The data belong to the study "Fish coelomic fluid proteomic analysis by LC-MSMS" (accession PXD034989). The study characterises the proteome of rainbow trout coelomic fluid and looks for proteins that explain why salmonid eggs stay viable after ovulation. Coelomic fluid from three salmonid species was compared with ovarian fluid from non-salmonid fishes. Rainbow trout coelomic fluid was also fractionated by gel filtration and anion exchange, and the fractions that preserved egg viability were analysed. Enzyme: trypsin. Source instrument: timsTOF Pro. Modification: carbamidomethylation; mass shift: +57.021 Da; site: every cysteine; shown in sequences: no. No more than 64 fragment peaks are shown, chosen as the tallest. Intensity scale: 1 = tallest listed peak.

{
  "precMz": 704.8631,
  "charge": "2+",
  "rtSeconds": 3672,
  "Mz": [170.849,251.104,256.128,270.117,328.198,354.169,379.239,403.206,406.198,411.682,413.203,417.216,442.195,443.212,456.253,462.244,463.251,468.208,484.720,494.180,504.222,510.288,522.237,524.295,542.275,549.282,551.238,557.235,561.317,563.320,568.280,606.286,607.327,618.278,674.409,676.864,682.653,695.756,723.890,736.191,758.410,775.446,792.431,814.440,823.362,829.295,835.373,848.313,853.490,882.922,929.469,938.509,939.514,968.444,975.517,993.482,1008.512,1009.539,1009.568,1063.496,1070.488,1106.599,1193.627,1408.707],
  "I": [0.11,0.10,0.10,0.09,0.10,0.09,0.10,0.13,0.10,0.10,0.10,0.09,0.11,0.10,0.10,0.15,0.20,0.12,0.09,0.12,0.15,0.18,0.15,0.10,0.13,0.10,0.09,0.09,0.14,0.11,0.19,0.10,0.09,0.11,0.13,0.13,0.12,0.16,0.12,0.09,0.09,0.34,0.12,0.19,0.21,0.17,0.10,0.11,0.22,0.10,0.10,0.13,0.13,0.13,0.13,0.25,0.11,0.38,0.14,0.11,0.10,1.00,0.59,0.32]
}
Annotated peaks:
mz,ion
462.244,y3
561.317,y4
674.409,y5
775.446,y6
938.509,y7
1009.539,y8
1106.599,y9
1193.627,y10
758.410,y6-NH3
929.469,b9-H2O
256.128,int(SPA)
939.514,y7 M+1
Interpretation: SQSPAYTLVWTR, probability 0.99
Chemical formula: C64H97N17O19 | Calculated monoisotopic mass: 1407.7147 Da | Bond coverage: 8 of 11 | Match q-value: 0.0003 | Observed mass: 1407.712 Da | Stretches of unproven order: S1-Q2, W10-R12